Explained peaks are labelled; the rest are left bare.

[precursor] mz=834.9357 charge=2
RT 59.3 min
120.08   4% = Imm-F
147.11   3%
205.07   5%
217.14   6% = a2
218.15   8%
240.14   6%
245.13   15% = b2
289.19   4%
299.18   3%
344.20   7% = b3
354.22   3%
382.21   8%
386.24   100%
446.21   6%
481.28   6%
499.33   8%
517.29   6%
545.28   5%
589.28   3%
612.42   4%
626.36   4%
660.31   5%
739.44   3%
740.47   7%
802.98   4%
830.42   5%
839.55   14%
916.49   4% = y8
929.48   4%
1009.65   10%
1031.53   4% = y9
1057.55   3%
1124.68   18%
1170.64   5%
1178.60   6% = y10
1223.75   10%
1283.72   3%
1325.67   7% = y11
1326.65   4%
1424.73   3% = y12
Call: PFVFFDTNGNEIIR [0.90]
Modifications: none
Molecular formula: C78H113N19O22
Precursor error: +15.6 ppm
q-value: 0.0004
Protein match: Acyl-ACP thioesterase (C122C_1508, A0A9Q3XSI2)
Organism: Leuconostoc gasicomitatum
Precursor neutral mass: 1667.857 Da

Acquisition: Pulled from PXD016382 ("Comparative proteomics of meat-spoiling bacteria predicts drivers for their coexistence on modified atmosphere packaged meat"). Conditions of this sample: material: bacterial cells; medium: meat simulation medium; time: exponential growth phase. The sample was digested using trypsin. Which instrument and fragmentation? Q Exactive HF-X and HCD.